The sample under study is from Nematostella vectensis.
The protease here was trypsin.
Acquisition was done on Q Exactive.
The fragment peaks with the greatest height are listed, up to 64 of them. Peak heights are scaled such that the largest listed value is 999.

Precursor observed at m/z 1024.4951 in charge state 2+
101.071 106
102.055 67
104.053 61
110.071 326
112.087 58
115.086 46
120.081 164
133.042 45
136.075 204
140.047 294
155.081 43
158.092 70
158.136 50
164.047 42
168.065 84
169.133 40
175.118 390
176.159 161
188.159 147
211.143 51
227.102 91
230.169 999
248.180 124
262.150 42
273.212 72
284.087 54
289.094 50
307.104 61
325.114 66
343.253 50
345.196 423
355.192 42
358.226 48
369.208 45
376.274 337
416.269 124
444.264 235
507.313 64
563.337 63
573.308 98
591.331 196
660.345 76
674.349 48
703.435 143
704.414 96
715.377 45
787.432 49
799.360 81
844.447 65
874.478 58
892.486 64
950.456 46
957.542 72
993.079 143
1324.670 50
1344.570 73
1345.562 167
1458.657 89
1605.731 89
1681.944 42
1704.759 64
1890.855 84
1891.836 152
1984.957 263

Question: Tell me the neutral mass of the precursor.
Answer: Computed: 2046.976 Da. Method: (m/z − 1.00728) × 2.

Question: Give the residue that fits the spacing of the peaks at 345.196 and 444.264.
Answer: The observed gap, 99.068, agrees with the residue mass of valine (V), 99.068.

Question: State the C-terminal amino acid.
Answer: That is arginine (R).

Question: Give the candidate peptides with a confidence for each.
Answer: (tmt)-DVFISTMPEMC(cam)AYVR (0.99)

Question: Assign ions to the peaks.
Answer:
| m/z | ion |
|---|---|
| 102.055 | immonium E |
| 104.053 | immonium M |
| 112.087 | immonium R-NH3 |
| 120.081 | immonium F |
| 133.042 | immonium C(cam) |
| 136.075 | immonium Y |
| 158.092 | y1-NH3 |
| 175.118 | y1 |
| 230.169 | tag ion |
| 345.196 | b1 |
| 416.269 | a2 |
| 444.264 | b2 |
| 563.337 | a3 |
| 591.331 | b3 |
| 704.414 | b4 |
| 799.360 | y6 |
| 874.478 | b6-H2O |
| 892.486 | b6 |
| 1344.570 | y11 |

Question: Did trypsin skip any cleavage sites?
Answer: There are none.